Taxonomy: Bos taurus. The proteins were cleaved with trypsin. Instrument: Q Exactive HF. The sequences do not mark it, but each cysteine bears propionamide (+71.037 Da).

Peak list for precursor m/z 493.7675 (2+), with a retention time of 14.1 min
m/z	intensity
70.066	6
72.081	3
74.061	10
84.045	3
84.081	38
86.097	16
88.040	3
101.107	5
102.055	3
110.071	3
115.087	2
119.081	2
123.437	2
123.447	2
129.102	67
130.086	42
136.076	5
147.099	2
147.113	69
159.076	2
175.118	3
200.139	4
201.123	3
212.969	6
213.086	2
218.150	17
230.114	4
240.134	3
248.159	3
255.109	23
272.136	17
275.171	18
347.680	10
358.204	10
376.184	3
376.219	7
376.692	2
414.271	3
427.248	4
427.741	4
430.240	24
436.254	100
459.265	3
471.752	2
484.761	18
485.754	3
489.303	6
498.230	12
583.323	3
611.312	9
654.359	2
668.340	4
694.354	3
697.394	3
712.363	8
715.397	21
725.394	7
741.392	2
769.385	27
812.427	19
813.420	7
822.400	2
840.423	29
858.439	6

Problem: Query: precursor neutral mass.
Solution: It comes to 985.520 Da, via (m/z − 1.00728) × 2.

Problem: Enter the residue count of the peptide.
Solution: The peptide has 9 residues.

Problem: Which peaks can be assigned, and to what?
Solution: imm P 70.066 | imm T 74.061 | imm E-H2O 84.045 | imm K-NH3 84.081 | imm L/I 86.097 | a1+ 88.040 | imm K 101.107 | imm E 102.055 | y1-H2O+ 129.102 | y1-NH3+ 130.086 | y1+ 147.113 | internal TG 159.076 | y2-H2O+ 200.139 | y2-NH3+ 201.123 | y2+ 218.150 | internal TGA 230.114 | b2-NH3+ 255.109 | b2+ 272.136 | y3+ 275.171 | b6-H2O++ 347.680 | y7++ 358.204 | y4+ 376.219 | y8-H2O++ 427.248 | y8-NH3++ 427.741 | y8++ 436.254 | parent-H2O++ 484.761 | y5+ 489.303 | b4+ 498.230 | a5+ 583.323 | b5+ 611.312 | b6-H2O+ 694.354 | y7-H2O+ 697.394 | b6+ 712.363 | y7+ 715.397 | a7+ 741.392 | b7+ 769.385 | a8+ 812.427 | b8+ 840.423

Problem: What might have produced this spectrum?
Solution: DRPELTGAK
Chance of being right: 0.99

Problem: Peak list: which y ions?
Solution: y1, y2, y3, y4, y5, y7 and y8.

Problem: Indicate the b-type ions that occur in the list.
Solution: b2, b4, b5, b6, b7 and b8.

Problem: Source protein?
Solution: Electron transfer flavoprotein subunit alpha, mitochondrial (ETFA, Q2KJE4), residues 208 to 216.